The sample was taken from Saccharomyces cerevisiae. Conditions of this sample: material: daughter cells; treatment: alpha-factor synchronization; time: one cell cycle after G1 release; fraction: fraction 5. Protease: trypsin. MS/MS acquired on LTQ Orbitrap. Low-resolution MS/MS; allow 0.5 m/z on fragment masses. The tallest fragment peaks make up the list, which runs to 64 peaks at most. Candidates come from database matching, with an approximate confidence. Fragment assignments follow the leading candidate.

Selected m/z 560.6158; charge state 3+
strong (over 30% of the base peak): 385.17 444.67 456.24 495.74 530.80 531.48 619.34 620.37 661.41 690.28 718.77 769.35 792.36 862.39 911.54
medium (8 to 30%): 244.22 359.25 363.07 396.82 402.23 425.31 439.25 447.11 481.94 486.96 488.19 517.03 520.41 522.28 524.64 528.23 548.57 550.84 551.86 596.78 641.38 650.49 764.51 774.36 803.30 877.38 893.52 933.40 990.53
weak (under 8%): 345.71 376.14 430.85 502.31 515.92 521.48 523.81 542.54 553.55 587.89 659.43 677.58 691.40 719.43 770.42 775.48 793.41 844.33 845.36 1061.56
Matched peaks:
244.22 y2+ +PK
359.25 y3+ +D
488.19 y4+ +E
619.34 y5+ +M
690.28 y6+ +A
345.71 y6++
803.30 y7+ +L
402.23 y7++
515.92 y9++ +NL
877.38 b8+
439.25 b8++
990.53 b9+ +L
495.74 b9++
1061.56 b10+ +A
531.48 b10++
596.78 b11++ +M
661.41 b12++ +E
718.77 b13++ +D
376.14 b3-NH3+
486.96 b9-H2O++
522.28 b10-H2O++
587.89 b11-H2O++
691.40 y6+ 13C
First choice: KYTGAENLLAMEDPK
Est. probability: 0.99
Could also be: none close
Chemical formula: C73H118N18O25S
Mass error: +1.2 ppm
Matched intensity: 42%
Backbone bonds with an ion: 7 of 14
Source protein: Methionine aminopeptidase 2 (MAP2, P38174)
Observed mass: 1678.826 Da
Residues the ladder does not order: K1-E6, N7-L8, P14-K15